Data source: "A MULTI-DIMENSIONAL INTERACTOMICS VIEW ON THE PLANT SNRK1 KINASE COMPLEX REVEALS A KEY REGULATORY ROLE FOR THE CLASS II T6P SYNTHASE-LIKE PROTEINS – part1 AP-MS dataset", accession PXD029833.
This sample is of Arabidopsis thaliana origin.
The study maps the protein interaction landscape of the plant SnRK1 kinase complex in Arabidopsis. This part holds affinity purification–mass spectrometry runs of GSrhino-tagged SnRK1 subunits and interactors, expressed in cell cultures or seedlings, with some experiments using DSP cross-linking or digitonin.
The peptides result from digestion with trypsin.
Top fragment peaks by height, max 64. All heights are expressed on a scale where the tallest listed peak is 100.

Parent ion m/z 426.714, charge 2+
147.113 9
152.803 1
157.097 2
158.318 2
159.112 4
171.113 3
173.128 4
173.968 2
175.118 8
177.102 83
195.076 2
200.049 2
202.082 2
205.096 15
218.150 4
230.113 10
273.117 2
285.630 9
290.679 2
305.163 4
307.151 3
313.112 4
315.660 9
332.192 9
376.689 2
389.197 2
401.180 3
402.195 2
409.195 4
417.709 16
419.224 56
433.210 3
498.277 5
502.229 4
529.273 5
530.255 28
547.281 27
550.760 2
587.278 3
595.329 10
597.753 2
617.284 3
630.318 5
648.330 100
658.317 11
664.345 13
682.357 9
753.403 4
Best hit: GFTQSNAK - 99%
Matched intensity: 75%
Cleavages seen: 6 of 7
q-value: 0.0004
Observed mass: 851.413 Da
Labelled peaks: 147.11 -> y1 +K, 218.15 -> y2 +A, 332.19 -> y3 +N, 419.22 -> y4 +S, 547.28 -> y5 +Q, 648.33 -> y6 +T, 205.10 -> b2 +GF, 402.20 -> y4-NH3, 529.27 -> y5-H2O, 530.26 -> y5-NH3, 630.32 -> y6-H2O, 315.66 -> y6-H2O++, 389.20 -> y7-H2O++, 177.10 -> a2, 417.71 -> precursor-H2O++, 202.08 -> internal SN, 230.11 -> internal TQ, 273.12 -> internal SNA, 401.18 -> internal QSNA